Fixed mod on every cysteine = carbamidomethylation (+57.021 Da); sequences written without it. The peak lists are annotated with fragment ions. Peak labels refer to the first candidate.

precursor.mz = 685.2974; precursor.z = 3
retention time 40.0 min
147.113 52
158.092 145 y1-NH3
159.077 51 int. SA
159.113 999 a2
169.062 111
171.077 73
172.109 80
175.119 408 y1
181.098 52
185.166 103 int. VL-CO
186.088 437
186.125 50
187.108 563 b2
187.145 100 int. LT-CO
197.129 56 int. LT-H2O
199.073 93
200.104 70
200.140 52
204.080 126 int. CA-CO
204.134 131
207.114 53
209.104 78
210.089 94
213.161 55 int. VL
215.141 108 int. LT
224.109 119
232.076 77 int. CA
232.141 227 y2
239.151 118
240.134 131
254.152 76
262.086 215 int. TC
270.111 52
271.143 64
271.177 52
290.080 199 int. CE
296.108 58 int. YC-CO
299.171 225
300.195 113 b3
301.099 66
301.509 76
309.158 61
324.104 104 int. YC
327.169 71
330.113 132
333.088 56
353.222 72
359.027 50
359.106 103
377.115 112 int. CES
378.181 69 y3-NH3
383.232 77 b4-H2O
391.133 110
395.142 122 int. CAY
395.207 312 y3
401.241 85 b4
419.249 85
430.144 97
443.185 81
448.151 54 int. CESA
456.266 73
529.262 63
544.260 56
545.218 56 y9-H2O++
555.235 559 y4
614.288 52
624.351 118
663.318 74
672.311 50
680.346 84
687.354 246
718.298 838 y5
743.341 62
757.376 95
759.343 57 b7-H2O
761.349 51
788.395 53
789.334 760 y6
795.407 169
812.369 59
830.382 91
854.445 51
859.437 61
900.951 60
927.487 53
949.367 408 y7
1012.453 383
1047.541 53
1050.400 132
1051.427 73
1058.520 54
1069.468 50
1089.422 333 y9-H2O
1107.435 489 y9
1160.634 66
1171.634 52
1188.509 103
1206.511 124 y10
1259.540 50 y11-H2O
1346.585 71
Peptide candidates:
1) SVLTCESAVGTCAYCYGR (very strong, 99%)
Modifications: only the fixed ones | Molecular formula: C84H132N24O30S3 | Theoretical neutral mass: 2052.8703 Da | Intensity explained: 58% | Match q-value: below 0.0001 | From protein: DNA-directed RNA polymerase subunit beta' (rpoC, A0ABY6I9X6) | Position in protein: 958-975 | Order taken from the database: S1-V2, C5-A8, G10-T11

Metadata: The sample was sourced from Streptomyces peucetius subsp. caesius. Enzymatic digestion was performed using trypsin. Instrument and fragmentation method: Q Exactive HF, HCD.